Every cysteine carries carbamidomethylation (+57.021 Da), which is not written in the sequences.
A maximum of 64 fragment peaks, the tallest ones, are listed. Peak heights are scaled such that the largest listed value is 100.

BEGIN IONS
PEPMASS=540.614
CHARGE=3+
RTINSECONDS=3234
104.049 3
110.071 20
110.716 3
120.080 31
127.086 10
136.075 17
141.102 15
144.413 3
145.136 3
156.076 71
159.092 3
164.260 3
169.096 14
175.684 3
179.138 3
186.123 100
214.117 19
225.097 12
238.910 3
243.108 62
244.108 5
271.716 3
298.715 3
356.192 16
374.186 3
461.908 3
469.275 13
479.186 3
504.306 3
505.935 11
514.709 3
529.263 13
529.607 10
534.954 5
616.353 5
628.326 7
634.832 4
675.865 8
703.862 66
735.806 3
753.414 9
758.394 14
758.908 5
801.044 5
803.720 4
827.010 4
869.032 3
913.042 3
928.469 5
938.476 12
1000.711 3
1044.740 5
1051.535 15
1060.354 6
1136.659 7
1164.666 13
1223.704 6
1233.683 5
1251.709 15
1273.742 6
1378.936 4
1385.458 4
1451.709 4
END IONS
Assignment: NVGWRLDYFLLSH [99%]
Elemental formula: C77H110N20O19
Intensity explained: 58%
Protein match: DNA repair nuclease/redox regulator APEX1 (APEX1, P27695)
Protein positions: 277-289
Species: Homo sapiens
Measured neutral mass: 1618.820 Da
Order not fixed by the main ion series: N1-V2, G3-F9
Peaks accounted for: 186.123 a2, 156.076 y1, 703.862 y11++, 243.108 y2, 120.080 immonium F, 110.071 immonium H, 214.117 b2, 136.075 immonium Y, 356.192 y3, 469.275 y4, 225.097 y2-H2O, 244.108 internal-GW, 159.092 immonium W

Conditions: Derived from Homo sapiens. Method used for fragmentation: HCD.